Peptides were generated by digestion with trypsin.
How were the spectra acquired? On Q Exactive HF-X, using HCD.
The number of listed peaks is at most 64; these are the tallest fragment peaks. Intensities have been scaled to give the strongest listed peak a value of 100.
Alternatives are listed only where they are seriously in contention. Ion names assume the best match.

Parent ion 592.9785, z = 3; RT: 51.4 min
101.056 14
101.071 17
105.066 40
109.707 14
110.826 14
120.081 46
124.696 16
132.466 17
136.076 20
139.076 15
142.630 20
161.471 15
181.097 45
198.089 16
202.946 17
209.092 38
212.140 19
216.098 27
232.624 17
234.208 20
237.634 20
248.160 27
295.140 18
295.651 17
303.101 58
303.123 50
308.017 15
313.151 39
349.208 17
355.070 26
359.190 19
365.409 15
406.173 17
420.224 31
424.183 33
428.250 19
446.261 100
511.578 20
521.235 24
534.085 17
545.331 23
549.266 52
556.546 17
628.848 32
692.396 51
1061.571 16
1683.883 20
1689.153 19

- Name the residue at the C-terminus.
  Lysine [K].

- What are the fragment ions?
  - y(2) +TK, 248.160
- y(3) +T, 349.208
- y(4) +P, 446.261
- y(5) +V, 545.331
- y(6) +F, 692.396
- y(11)^2, 628.848
- b(2) +(pyro)-QP, 209.092
- b(4) +SQ, 424.183
- b(5) +P, 521.235
- y(4)-H2O, 428.250
- b(4)-H2O, 406.173
- a(2), 181.097
- int. PSQ-H2O, 295.140
- int. PSQ, 313.151
- int. QPPP, 420.224
- int. PPPQE, 549.266
- imm(Q), 101.071
- imm(F), 120.081

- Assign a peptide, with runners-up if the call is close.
  (pyro)-QPSQPPPQEIFVPTTK
Certainty: near certain

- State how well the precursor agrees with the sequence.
  With a calculated m/z of 592.9771, the error comes to +2.4 ppm.